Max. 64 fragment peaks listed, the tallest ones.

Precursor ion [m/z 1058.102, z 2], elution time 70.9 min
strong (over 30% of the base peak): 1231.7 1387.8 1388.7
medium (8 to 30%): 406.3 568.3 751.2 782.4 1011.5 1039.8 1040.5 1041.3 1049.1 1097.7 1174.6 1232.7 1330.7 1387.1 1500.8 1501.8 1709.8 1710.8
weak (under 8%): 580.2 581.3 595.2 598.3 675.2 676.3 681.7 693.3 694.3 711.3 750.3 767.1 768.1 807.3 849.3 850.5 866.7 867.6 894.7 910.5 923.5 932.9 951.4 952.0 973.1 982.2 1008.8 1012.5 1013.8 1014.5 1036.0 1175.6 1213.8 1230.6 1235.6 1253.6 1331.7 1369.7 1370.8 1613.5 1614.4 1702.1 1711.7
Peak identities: {"y4": 406.3, "y5": 568.3, "y7": 782.4, "y8": 910.5, "y9": 1011.5, "y10": 1174.6, "y11": 1231.7, "y12": 1330.7, "y13": 1387.8, "y13 2+": 694.3, "y14": 1500.8, "y14 2+": 751.2, "y17 2+": 894.7, "y19 2+": 1008.8, "b16": 1709.8, "y11-H2O": 1213.8, "y13-H2O": 1369.7, "b6-NH3": 598.3, "b7-NH3": 711.3, "b10-H2O": 923.5, "p-H2O 2+": 1049.1, "y9 isotope": 1012.5, "y10 isotope": 1175.6, "y11 isotope": 1232.7, "y12 isotope": 1331.7, "y13 isotope": 1388.7, "y14 isotope": 1501.8, "b16 isotope": 1710.8}
Putative IDs:
  VNNSSLIGVGYTQTLR(+6)PGVK(+6)	99%
PTMs: a heavy SILAC label on R16 and a heavy SILAC label on K20 | Matched intensity: 71% | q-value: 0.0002 | Organism: Mus musculus | Neutral mass: 2114.189 Da

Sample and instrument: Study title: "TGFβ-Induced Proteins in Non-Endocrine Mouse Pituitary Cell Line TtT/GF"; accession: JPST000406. The sample originates from Mus musculus. The sample: strain: TtT/GF; material: cultured cells; silac mix: vehicle (light) and TGFβ (heavy); fraction: fraction 24. The digest was prepared with trypsin. Instrument | LTQ Orbitrap. Expect fragment mass errors of up to 0.5 m/z.